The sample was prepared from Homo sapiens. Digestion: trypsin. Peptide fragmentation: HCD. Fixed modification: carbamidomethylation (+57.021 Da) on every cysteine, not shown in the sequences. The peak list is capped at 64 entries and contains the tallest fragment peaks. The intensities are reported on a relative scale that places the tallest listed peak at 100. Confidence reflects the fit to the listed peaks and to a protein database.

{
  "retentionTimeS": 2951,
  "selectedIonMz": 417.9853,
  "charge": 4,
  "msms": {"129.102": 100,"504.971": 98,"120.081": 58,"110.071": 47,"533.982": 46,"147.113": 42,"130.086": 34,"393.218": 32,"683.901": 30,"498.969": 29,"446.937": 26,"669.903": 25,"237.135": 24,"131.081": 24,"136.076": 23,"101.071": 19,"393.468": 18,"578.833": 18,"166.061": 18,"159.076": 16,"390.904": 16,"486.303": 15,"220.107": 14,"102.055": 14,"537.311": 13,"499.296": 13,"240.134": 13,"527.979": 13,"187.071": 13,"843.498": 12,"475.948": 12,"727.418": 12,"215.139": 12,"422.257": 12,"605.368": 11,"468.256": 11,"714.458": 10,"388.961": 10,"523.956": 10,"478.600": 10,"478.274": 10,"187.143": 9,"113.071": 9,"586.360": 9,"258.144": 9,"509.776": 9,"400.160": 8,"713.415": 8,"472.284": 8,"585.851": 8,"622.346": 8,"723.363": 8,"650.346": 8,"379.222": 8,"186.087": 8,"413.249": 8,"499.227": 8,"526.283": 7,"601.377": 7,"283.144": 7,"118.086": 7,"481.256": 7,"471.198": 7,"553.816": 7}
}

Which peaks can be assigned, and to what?
147.113 = y1 | 601.377 = y5 | 714.458 = y6 | 843.498 = y7 | 422.257 = y7(2+) | 486.303 = y8(2+) | 585.851 = y10(2+) | 390.904 = y10(3+) | 478.274 = y12(3+) | 523.956 = y13(3+) | 393.218 = y13(4+) | 237.135 = b2 | 499.227 = b4 | 129.102 = y1-H2O | 130.086 = y1-NH3 | 258.144 = y2-NH3 | 413.249 = y7-H2O(2+) | 400.160 = int. HFD | 471.198 = int. HFDA | 101.071 = imm. Q | 102.055 = imm. E | 110.071 = imm. H | 120.081 = imm. F | 393.468 = y13(4+) isotope

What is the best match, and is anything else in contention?
VHFDAQKEIVRAQK
Confidence: firm, 99%